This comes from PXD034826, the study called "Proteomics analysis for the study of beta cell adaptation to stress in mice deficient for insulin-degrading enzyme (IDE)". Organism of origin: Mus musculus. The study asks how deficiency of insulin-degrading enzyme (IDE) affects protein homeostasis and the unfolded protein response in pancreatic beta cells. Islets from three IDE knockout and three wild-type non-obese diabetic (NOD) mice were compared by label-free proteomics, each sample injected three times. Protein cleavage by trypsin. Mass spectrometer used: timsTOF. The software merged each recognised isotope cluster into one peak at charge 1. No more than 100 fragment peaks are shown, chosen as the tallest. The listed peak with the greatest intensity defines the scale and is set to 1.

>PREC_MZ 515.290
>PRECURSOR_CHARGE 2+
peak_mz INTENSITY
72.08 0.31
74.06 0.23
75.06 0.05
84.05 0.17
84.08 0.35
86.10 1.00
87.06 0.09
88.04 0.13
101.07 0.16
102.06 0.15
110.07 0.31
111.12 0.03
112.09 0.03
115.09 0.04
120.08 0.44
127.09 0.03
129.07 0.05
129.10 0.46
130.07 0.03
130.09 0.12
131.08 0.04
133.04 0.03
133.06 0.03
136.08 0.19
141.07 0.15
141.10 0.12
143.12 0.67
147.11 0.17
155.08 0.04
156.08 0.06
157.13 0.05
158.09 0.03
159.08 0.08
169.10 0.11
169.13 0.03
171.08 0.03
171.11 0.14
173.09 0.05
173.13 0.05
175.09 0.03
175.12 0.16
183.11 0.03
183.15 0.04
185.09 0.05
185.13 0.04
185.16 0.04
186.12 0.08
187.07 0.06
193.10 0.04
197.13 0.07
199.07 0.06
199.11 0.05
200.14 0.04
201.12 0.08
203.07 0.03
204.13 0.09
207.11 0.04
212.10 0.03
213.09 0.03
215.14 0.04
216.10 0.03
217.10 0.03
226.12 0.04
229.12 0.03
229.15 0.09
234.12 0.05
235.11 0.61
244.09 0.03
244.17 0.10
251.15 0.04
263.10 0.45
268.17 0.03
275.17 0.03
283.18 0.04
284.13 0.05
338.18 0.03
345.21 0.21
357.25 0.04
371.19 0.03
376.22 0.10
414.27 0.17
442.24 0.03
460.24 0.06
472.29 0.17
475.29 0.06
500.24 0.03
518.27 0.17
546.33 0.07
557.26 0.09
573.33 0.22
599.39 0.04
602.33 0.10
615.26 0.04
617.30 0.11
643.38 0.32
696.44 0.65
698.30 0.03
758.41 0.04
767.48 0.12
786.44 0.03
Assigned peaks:
147.11 → y1
357.25 → y3
599.39 → y5
696.44 → y6
767.48 → y7
263.10 → b2
442.24 → b8 2+
129.10 → y1-H2O
130.09 → y1-NH3
88.04 → a1
235.11 → a2
226.12 → internal-APG
84.08 → imm(K-NH3)
86.10 → imm(L/I)
120.08 → imm(F)
Leading candidate: DFAPGK[Carbamidomethyl]PLK - speculative
Observed mass: 1028.565 Da